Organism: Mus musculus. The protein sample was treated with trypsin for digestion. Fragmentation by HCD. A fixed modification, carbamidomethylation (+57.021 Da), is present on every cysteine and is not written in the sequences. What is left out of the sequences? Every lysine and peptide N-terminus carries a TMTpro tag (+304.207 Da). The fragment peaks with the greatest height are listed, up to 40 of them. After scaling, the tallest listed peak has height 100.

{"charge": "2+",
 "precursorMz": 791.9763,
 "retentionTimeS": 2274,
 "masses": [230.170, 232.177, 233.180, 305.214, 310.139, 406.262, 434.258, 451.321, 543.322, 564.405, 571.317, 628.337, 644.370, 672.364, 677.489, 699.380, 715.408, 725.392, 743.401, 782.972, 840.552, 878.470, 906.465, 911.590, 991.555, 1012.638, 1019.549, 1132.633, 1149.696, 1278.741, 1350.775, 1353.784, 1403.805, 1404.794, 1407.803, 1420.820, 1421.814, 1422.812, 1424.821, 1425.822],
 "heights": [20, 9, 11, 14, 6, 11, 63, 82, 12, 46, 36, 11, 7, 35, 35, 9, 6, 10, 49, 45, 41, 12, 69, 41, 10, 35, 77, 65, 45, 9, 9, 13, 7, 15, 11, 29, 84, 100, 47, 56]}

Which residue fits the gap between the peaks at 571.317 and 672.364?
Gap: 101.047 | Match: threonine (T) | Residue mass: 101.048

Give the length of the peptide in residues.
Residue count: 8.

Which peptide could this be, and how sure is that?
EHTAYLIK
Match confidence: near certain

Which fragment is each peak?
451.321 = y1, 564.405 = y2, 677.489 = y3, 840.552 = y4, 911.590 = y5, 1012.638 = y6, 1149.696 = y7, 434.258 = b1, 571.317 = b2, 672.364 = b3, 743.401 = b4, 906.465 = b5, 1019.549 = b6, 1132.633 = b7, 725.392 = b4-H2O, 406.262 = a1, 543.322 = a2, 644.370 = a3, 715.408 = a4, 878.470 = a5, 991.555 = a6, 782.972 = precursor-H2O^2+, 305.214 = intact tag